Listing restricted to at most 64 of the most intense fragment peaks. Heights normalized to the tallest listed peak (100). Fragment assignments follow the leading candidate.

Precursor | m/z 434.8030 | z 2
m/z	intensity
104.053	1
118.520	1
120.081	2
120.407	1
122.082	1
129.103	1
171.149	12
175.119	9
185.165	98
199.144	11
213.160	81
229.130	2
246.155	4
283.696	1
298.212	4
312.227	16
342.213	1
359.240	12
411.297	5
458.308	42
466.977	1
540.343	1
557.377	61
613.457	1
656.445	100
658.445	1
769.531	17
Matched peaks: 175.12 -> y1 | 246.16 -> y2 | 359.24 -> y3 | 458.31 -> y4 | 557.38 -> y5 | 656.45 -> y6 | 769.53 -> y7 | 213.16 -> b2 | 312.23 -> b3 | 411.30 -> b4 | 229.13 -> y2-NH3 | 342.21 -> y3-NH3 | 185.17 -> a2 | 171.15 -> internal-VV-CO | 199.14 -> internal-VV | 298.21 -> internal-VVV
Putative peptide: VLVVVLAR (almost certain)
PTMs: none | Molecular formula: C41H77N11O9 | Calculated monoisotopic mass: 867.5906 Da | Error: +1.0 ppm | Bonds covered: 7 of 7 | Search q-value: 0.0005 | Measured neutral mass: 867.591 Da | Termini: one end was not made by the enzyme

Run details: This sample is of Mus musculus origin. Recorded for this sample: material: brain. Protein cleavage by trypsin. Measured on Q Exactive.